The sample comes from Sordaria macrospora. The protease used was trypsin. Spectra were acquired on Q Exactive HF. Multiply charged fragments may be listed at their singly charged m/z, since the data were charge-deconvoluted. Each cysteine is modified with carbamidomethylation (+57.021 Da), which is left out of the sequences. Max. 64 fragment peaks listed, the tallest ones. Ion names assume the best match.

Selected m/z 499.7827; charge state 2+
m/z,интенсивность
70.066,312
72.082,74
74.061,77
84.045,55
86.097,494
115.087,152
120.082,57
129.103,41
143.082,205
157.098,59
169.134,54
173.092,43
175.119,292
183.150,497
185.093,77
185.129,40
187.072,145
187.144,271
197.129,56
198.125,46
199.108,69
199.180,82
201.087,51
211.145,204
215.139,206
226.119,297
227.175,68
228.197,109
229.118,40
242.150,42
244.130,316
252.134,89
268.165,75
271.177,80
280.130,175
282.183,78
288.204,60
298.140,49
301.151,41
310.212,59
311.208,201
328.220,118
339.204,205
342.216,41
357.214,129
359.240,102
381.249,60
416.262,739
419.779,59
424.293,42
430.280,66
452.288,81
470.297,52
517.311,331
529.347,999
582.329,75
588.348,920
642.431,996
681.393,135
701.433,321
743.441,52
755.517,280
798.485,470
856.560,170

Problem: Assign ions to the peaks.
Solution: 70.066 -> imm. P | 86.097 -> imm. L/I | 173.092 -> a2 | 175.119 -> y1 | 201.087 -> b2 | 271.177 -> y2-NH3 | 280.130 -> b3-H2O | 282.183 -> PIA internal | 288.204 -> y2 | 298.140 -> b3 | 301.151 -> ASAA internal | 342.216 -> y3-NH3 | 359.240 -> y3 | 430.280 -> y4 | 517.311 -> y5 | 588.348 -> y6 | 701.433 -> y7 | 798.485 -> y8

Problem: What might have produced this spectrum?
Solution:
1. (ac)-ASPIASAALR (very strong)

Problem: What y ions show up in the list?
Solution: y1, y2, y3, y4, y5, y6, y7 and y8.

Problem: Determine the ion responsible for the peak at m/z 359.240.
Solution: The ion y3 gives the peak at m/z 359.240; it corresponds to the last 3 residues (ALR), charge 1+.

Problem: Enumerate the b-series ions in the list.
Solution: b2 and b3.

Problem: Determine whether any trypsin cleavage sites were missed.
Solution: There are none.